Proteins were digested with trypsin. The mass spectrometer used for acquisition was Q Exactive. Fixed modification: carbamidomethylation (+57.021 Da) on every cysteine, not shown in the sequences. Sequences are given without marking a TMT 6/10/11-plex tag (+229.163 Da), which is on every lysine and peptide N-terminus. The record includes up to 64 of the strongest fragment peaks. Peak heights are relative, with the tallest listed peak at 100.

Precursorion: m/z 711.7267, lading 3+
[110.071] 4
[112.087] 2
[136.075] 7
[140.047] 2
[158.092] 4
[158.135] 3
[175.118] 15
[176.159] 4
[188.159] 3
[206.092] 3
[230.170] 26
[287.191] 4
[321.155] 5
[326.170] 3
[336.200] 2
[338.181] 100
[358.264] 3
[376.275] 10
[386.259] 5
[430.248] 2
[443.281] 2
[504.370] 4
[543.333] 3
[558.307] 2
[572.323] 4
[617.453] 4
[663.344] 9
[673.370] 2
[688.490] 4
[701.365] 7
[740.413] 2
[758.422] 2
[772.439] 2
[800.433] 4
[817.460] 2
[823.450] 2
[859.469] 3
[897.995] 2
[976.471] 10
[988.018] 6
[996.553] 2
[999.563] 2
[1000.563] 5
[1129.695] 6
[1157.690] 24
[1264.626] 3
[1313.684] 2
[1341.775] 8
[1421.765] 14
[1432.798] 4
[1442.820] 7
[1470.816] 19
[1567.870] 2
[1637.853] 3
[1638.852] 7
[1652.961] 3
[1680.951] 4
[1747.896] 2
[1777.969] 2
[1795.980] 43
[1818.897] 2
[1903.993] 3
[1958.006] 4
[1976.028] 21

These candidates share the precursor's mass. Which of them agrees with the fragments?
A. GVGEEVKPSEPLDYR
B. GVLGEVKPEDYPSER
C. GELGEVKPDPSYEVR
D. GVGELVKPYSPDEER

The answer is A. The number of matched b and y ions is 18 for A, 5 for B, 4 for C and 6 for D.

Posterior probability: 0.99
Fragment matches:
m/z 112.087: R-NH3 immonium
m/z 136.075: Y immonium
m/z 158.092: y1-NH3
m/z 175.118: y1
m/z 230.170: cleaved tag
m/z 287.191: b1
m/z 321.155: y2-NH3
m/z 326.170: int(PLD)
m/z 338.181: y2
m/z 358.264: a2
m/z 386.259: b2
m/z 443.281: b3
m/z 572.323: b4
m/z 663.344: y5
m/z 673.370: a5
m/z 701.365: b5
m/z 772.439: a6
m/z 800.433: b6
m/z 976.471: y8
m/z 1129.695: a7
m/z 1157.690: b7
m/z 1341.775: b9
m/z 1432.798: y10
m/z 1442.820: a10
m/z 1470.816: b10
m/z 1567.870: b11
m/z 1652.961: a12
m/z 1680.951: b12
m/z 1747.896: y13
m/z 1777.969: b13-H2O
m/z 1795.980: b13